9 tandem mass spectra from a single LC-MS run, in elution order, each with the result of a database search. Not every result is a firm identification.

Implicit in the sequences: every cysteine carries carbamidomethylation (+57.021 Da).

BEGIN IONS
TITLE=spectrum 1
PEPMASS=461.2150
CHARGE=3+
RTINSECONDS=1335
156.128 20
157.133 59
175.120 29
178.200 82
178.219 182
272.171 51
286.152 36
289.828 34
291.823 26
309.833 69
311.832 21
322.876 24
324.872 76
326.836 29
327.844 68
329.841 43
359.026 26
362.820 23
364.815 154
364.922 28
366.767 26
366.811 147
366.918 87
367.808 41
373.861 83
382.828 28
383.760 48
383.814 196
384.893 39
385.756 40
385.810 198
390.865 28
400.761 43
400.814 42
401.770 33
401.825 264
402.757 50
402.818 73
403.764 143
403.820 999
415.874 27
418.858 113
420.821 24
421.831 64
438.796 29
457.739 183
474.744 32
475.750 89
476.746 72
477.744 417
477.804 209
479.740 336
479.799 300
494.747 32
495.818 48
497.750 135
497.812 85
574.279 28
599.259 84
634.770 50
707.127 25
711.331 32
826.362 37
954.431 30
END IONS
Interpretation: LANEQDHCAAPR
Estimated probability: 90%
Monoisotopic mass: 1380.6204 Da
Explained intensity: 7%
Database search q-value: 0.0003
Fragment ions:
mz,ion
157.133,a2
175.120,y1
272.171,y2
574.279,y5
599.259,y10²⁺
634.770,y11²⁺
711.331,y6
826.362,y7
954.431,y8

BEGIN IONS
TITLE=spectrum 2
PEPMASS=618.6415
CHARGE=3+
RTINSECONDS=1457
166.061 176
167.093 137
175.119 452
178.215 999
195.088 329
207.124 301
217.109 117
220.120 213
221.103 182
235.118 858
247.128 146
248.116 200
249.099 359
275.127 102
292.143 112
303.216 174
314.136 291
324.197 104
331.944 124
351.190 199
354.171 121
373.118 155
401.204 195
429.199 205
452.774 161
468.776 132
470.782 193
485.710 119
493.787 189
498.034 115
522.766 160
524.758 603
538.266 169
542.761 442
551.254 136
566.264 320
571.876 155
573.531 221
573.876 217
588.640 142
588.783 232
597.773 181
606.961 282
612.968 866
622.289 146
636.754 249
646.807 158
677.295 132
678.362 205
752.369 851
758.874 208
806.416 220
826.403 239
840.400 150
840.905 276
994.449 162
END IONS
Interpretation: GHRPFHCRQPGSVYR
Estimated probability: 90%
Monoisotopic mass: 1852.9016 Da
Explained intensity: 33%
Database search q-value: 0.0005
Fragment ions:
mz,ion
167.093,a2
175.119,y1
195.088,b2
351.190,b3
524.758,b8²⁺
588.783,b9²⁺
612.968,prec-NH3³⁺
678.362,y6
752.369,y12²⁺
758.874,b13²⁺
806.416,y7
840.400,b14²⁺
840.905,b14²⁺ 13C

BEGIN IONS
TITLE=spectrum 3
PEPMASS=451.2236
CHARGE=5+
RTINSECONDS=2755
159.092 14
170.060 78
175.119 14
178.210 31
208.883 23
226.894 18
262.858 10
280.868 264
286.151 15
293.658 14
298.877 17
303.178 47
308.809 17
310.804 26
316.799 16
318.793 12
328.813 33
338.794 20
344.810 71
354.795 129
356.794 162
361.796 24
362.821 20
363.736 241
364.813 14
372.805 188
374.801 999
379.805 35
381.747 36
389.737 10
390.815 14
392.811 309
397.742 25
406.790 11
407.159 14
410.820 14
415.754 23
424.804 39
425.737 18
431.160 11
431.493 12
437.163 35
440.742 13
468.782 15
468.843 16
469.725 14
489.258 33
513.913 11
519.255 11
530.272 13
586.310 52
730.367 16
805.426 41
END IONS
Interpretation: KYTHLSCNKVFCQPWQR
Estimated probability: 90%
Monoisotopic mass: 2251.0779 Da
Explained intensity: 6%
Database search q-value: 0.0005
Fragment ions:
mz,ion
159.092,imm. W
175.119,y1
286.151,y2-NH3
293.658,y4²⁺
303.178,y2
489.258,y3
530.272,b4
586.310,y4

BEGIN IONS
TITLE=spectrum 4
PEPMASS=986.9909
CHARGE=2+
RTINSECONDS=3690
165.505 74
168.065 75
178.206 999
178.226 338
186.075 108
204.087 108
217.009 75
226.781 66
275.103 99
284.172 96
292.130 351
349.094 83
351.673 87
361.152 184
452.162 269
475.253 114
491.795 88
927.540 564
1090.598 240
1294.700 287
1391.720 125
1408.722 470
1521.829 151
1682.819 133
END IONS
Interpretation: YQCINGFYPATRGNIAK
Estimated probability: 90%
Monoisotopic mass: 1971.9625 Da
Explained intensity: 49%
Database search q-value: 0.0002
Fragment ions:
mz,ion
275.103,b2-NH3
292.130,b2
452.162,b3
927.540,y9
1090.598,y10
1294.700,y12
1391.720,y13-NH3
1408.722,y13
1521.829,y14

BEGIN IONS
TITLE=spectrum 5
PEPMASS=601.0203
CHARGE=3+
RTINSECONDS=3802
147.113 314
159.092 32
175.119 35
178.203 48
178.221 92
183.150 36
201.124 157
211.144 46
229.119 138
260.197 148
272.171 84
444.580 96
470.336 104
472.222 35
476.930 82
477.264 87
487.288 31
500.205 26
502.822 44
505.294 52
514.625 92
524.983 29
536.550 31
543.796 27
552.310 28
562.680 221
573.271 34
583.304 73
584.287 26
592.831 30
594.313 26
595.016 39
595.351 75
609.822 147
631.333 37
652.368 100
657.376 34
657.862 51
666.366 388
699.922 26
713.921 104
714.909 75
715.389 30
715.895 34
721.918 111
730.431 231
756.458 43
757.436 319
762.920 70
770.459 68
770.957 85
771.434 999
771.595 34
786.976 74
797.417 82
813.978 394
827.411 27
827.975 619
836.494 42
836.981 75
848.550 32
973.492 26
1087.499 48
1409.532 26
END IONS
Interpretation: DLLPSRDRQHLPLIK
Estimated probability: 98%
Monoisotopic mass: 1800.0370 Da
Explained intensity: 61%
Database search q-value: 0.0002
Fragment ions:
mz,ion
147.113,y1
183.150,LP-CO internal
201.124,a2
211.144,LP internal
229.119,b2
260.197,y2
470.336,y4
477.264,b8²⁺
487.288,y12³⁺
502.822,y8²⁺
524.983,y13³⁺
562.680,y14³⁺
595.016,prec-H2O³⁺
595.351,prec-NH3³⁺
609.822,b10²⁺
666.366,b11²⁺
721.918,y12-NH3²⁺
730.431,y12²⁺
762.920,b13-NH3²⁺
771.434,b13²⁺
786.976,y13²⁺
797.417,b7
827.975,b14²⁺

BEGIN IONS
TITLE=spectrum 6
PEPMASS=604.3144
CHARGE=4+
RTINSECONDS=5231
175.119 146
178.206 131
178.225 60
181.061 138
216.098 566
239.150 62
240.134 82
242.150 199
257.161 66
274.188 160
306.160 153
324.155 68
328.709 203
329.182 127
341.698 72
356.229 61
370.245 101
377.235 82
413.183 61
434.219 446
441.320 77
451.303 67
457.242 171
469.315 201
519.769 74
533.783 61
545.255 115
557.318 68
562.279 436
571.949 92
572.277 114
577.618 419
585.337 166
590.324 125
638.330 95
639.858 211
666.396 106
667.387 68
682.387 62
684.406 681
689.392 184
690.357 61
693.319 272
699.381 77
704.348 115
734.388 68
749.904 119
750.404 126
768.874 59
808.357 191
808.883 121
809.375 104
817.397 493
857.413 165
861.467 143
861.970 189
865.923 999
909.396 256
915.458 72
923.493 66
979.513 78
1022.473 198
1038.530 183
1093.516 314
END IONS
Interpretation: SQLQKVPPEWKALTDMQQMR
Estimated probability: 99%
Monoisotopic mass: 2413.2246 Da
Explained intensity: 70%
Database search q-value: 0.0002
Fragment ions:
mz,ion
175.119,y1
216.098,b2
242.150,QL internal
257.161,QK internal
306.160,y2
324.155,PPE internal
329.182,b3
356.229,QKV internal
370.245,LQK internal
413.183,PEW internal
434.219,y3
457.242,b4
469.315,LQKV internal
562.279,y4
577.618,y14³⁺
585.337,b5
638.330,PPEWK internal
666.396,b6-H2O
684.406,b6
693.319,y5
704.348,y11²⁺
768.874,y12²⁺
808.883,y13-NH3²⁺
817.397,y13²⁺
857.413,y14-NH3²⁺
861.467,b15²⁺
861.970,b15²⁺ 13C
865.923,y14²⁺
909.396,y7
915.458,y15²⁺
979.513,y16²⁺
1022.473,y8
1093.516,y9

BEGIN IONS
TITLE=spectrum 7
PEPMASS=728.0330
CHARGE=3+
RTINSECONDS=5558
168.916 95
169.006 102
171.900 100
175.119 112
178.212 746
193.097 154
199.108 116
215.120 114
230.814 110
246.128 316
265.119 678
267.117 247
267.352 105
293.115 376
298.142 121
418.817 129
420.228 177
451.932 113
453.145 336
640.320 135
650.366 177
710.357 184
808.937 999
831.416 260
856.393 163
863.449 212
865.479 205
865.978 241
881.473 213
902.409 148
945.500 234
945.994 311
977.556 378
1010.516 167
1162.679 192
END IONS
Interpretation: YECLPGYHGKPFSIICLK
Estimated probability: 90%
Monoisotopic mass: 2181.0751 Da
Explained intensity: 52%
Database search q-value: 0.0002
Fragment ions:
mz,ion
265.119,a2
293.115,b2
420.228,y3
453.145,b3
640.320,PGYHGK internal
650.366,y11²⁺
808.937,y14²⁺
865.479,y15²⁺
865.978,y15²⁺ 13C
945.500,y16²⁺
945.994,y16²⁺ 13C
977.556,y8
1162.679,y10

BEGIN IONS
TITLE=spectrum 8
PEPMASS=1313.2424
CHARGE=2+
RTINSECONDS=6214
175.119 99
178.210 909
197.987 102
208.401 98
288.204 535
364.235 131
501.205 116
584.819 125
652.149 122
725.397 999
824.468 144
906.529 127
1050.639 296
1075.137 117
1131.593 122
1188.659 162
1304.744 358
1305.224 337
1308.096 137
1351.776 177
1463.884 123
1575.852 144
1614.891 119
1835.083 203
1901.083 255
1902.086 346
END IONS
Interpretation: LHLEGNKLQELGKDLLVPQPDLR
Estimated probability: 90%
Monoisotopic mass: 2624.4650 Da
Explained intensity: 52%
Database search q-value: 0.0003
Fragment ions:
mz,ion
175.119,y1
288.204,y2
364.235,b3
725.397,y6
824.468,y7
1050.639,y9
1304.744,prec-NH3²⁺
1575.852,b14
1901.083,b17
1902.086,b17 13C

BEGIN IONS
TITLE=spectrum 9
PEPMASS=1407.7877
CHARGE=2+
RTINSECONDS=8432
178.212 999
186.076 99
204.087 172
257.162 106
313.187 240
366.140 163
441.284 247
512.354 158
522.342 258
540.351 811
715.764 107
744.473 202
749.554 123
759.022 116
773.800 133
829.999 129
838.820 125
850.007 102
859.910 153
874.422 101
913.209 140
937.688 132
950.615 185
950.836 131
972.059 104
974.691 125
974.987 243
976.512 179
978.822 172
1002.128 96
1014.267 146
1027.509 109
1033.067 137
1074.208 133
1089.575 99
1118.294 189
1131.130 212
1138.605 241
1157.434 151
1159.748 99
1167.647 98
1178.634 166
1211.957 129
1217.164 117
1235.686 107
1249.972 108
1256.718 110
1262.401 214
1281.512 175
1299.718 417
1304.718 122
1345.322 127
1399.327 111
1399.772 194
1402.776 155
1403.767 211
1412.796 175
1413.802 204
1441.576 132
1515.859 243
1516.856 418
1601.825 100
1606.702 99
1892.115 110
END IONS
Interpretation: LAQKVPTADLEHVLPLAEDVTNILSK
Estimated probability: 60%
Fragment ions:
mz,ion
313.187,b3
441.284,b4
512.354,a5
522.342,b5-H2O
540.351,b5
1089.575,y10
1178.634,y22-H2O²⁺
1299.718,y12
1402.776,b13
1412.796,y13
1413.802,y13 13C
1515.859,b14
1516.856,b14 13C

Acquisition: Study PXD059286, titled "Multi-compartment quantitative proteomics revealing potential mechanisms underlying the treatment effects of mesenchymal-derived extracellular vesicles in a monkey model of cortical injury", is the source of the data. Sampled organism(s): Macaca mulatta. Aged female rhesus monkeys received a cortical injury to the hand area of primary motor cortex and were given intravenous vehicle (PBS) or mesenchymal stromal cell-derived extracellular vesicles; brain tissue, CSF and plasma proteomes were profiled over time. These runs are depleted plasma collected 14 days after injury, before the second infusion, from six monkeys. High Select depletion of abundant plasma proteins, detergent-cocktail extraction, precipitation and on-pellet trypsin digestion (SEPOD); nano-LC on 65 cm CSH C18 column, 180 min gradient, Orbitrap Fusion Lumos DDA, 240k MS1, HCD MS2 in Orbitrap. Conditions of this sample: material: depleted plasma; health: cortical injury of primary motor cortex; time: 14 days after injury (before second infusion). Enzymatic digestion was performed using trypsin. Mass spectrometer Orbitrap Fusion Lumos, fragmentation HCD.